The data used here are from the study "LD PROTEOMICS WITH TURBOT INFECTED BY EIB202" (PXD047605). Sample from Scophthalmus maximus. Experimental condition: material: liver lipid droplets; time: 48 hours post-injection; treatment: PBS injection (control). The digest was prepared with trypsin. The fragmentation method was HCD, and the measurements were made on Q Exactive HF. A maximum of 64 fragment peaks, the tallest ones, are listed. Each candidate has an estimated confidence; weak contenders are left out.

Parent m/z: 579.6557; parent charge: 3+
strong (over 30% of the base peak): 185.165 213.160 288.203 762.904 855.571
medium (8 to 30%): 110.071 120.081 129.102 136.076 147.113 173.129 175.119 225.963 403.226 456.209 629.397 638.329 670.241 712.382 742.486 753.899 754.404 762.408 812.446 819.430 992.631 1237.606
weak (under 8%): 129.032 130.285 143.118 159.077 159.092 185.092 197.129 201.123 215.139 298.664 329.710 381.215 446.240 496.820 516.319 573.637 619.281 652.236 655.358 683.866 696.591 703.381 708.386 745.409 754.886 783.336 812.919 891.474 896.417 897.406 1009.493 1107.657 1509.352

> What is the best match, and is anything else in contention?
1. IVTGGSDN(deam)HLILLDLR (0.98)

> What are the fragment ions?
110.071 imm(H) | 159.077 internal-TG | 173.129 internal-VT-CO | 175.119 y1 | 185.165 a2 | 201.123 internal-VT | 213.160 b2 | 288.203 y2 | 403.226 y3 | 496.820 y8++ | 516.319 y4 | 629.397 y5 | 655.358 y11++ | 683.866 y12++ | 703.381 y13-H2O++ | 712.382 y13++ | 742.486 y6 | 753.899 y14-H2O++ | 754.404 y14-NH3++ | 762.904 y14++ | 812.446 y15++ | 855.571 y7 | 992.631 y8 | 1107.657 y9